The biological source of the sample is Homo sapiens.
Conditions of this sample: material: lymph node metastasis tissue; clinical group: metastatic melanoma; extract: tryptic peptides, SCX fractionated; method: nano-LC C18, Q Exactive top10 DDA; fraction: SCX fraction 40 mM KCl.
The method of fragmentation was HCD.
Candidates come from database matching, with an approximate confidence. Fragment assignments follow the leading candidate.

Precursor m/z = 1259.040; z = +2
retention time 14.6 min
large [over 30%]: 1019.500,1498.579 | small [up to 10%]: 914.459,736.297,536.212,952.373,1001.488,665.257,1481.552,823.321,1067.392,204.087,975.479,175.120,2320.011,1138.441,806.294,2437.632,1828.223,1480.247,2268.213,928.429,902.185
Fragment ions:
536.212	y4
665.257	y5 +E
736.297	y6 +A
823.321	y7 +S
952.373	y8 +E
1067.392	y9 +D
1138.441	y10 +A
1498.579	y13 +TC[Carbamidomethyl]V
1019.500	b9
806.294	y7-NH3
1481.552	y13-NH3
1001.488	b9-H2O
Candidates:
1. VN[Deamidated]EVTEFAKTC[Carbamidomethyl]VADESAENC[Carbamidomethyl]DK: 85%
Calculated monoisotopic mass: 2516.0683 Da | Backbone bonds with an ion: 8 of 21 | Order taken from the database: V1-K9, T10-V12, N19-K22